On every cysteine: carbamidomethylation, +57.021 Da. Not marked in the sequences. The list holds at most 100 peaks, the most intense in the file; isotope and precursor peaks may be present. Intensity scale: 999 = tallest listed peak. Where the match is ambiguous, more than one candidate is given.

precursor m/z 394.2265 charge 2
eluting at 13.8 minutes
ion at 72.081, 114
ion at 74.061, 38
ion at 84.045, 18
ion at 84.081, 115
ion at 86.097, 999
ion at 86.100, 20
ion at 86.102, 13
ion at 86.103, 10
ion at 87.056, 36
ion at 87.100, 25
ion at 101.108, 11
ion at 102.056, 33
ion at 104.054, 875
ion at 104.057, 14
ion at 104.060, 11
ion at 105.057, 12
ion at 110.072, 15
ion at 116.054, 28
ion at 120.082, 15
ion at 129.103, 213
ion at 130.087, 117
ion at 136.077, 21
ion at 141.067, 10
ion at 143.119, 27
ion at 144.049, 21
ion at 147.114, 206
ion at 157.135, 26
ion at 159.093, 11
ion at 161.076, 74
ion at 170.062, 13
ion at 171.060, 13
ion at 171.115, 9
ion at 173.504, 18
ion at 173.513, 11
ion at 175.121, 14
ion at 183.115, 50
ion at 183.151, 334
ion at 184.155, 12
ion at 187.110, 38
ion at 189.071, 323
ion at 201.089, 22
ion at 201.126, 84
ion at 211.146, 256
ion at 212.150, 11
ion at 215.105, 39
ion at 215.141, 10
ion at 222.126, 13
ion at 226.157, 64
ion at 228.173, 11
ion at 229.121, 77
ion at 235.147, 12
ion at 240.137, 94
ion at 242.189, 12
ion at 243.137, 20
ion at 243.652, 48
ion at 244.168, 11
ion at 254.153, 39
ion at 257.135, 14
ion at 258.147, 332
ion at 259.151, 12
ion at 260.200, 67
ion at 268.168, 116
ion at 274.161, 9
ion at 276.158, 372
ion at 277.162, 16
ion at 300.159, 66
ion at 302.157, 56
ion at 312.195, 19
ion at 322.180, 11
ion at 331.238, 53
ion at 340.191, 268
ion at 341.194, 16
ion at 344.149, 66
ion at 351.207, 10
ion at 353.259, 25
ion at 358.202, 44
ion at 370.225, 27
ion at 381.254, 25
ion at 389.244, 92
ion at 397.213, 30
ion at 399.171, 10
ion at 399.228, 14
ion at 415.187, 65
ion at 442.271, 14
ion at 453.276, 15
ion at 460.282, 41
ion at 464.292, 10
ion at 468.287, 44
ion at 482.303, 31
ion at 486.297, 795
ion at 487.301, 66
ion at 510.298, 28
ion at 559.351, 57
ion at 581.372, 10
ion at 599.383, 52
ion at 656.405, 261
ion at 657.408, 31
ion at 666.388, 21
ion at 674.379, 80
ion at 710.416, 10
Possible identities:
1. MGLPIEK (99%)
PTMs: none
Chemical formula: C35H62N8O10S
Monoisotopic mass: 786.4310 Da
Error: +9.5 ppm
Cleavages seen: 6 of 6
From protein: Threonine synthase (THR4, P16120)
Species: Saccharomyces cerevisiae
Precursor neutral mass: 786.438 Da
Order not shown by the fragments: none
Annotated peaks: 147.114 -> y1, 276.158 -> y2, 389.244 -> y3, 486.297 -> y4, 243.652 -> y4^2+, 599.383 -> y5, 656.405 -> y6, 189.071 -> b2, 302.157 -> b3, 129.103 -> y1-H2O, 130.087 -> y1-NH3, 258.147 -> y2-H2O, 468.287 -> y4-H2O, 581.372 -> y5-H2O, 171.060 -> b2-H2O, 161.076 -> a2, 274.161 -> a3, 143.119 -> internal-GL-CO, 171.115 -> internal-GL, 183.151 -> internal-LP-CO, 211.146 -> internal-LP, 215.141 -> internal-IE-CO, 243.137 -> internal-IE, 268.168 -> internal-GLP, 322.180 -> internal-PIE-H2O, 340.191 -> internal-PIE, 381.254 -> internal-GLPI, 453.276 -> internal-LPIE, 84.045 -> imm E-H2O, 84.081 -> imm K-NH3, 86.097 -> imm L/I, 101.108 -> imm K, 102.056 -> imm E, 104.054 -> imm M, 105.057 -> imm M iso1, 184.155 -> internal-LP-CO iso1, 212.150 -> internal-LP iso1, 259.151 -> y2-H2O iso1, 277.162 -> y2 iso1, 341.194 -> internal-PIE iso1, 487.301 -> y4 iso1, 657.408 -> y6 iso1

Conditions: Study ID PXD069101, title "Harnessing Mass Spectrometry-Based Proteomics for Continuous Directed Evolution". The sample was prepared from Saccharomyces cerevisiae. Freeze-dried yeast cells lysed in SDS buffer with heat and sonication, SP3 trypsin digestion; nanoflow C18 reversed-phase LC (26 min gradient) on Orbitrap Fusion, DDA, label-free (MaxQuant LFQ). Sample conditions: method: nano C18 LC, Orbitrap Fusion DDA, label-free. Proteins were subjected to digestion with trypsin. Precursor fragmentation: HCD.